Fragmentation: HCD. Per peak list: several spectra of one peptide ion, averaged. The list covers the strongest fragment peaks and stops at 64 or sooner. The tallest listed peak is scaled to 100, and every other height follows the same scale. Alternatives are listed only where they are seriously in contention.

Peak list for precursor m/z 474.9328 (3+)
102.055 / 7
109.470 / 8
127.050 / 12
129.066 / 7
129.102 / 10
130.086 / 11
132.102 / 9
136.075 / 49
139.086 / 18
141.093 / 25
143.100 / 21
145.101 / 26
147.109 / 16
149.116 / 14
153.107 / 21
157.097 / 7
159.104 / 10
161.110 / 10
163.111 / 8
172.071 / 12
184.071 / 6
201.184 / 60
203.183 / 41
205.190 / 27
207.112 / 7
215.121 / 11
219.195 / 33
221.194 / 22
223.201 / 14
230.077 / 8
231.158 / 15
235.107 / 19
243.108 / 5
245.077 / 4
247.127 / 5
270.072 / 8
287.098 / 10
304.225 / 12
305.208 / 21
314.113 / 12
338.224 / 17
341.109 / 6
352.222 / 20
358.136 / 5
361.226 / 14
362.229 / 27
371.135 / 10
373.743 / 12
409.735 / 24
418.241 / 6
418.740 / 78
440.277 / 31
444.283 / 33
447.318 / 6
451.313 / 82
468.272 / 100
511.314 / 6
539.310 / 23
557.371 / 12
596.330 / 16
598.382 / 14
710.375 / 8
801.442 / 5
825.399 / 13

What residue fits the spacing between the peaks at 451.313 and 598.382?
Measured gap 147.069 versus residue mass 147.068: a match to phenylalanine (F).

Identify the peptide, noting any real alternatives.
* (+304.21)-YAGNDFK(+304.21) - almost certain, 99%

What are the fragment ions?
y1 451.31
y2 598.38
b1 468.27
b2 539.31
b3 596.33
b4 710.38
b5 825.40
a1 440.28
a2 511.31
int. AGN 243.11
int. GND 287.10
int. AGND 358.14
Imm-Y 136.08
intact tag 305.21

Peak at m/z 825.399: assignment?
The ion b5 gives the peak at m/z 825.399; it corresponds to the first 5 residues (YAGND), charge 1+.

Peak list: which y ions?
y1 and y2.